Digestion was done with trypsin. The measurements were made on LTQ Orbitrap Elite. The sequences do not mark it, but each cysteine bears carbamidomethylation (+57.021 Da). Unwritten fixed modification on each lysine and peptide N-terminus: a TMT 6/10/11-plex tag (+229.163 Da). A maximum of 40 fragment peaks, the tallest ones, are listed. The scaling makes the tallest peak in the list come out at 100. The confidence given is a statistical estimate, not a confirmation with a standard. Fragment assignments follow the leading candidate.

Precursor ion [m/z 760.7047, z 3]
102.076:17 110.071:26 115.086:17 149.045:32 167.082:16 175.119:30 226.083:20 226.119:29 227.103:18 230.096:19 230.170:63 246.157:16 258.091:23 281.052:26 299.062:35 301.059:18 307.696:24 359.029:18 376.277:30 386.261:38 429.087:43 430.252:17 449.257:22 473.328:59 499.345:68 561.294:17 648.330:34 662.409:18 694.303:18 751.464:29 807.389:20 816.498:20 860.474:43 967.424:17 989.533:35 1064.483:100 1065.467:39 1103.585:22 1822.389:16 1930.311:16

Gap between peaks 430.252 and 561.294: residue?
The gap amounts to 131.042; the matching residue is methionine (M) at residue mass 131.040.

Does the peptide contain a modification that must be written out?
The answer is no.

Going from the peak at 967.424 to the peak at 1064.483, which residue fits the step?
The separation is 97.059, consistent with proline (P) at residue mass 97.053.

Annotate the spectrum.
175.119 = y1, 694.303 = y6, 807.389 = y7, 967.424 = y8, 1064.483 = y9, 430.252 = b2, 561.294 = b3, 648.330 = b4, 860.474 = b6, 989.533 = b7, 1103.585 = b8

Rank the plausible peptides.
EAMSLVENLPCISCASNR
Chance of being right: 0.99
Not ruled out: none close

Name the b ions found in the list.
b2, b3, b4, b6, b7 and b8.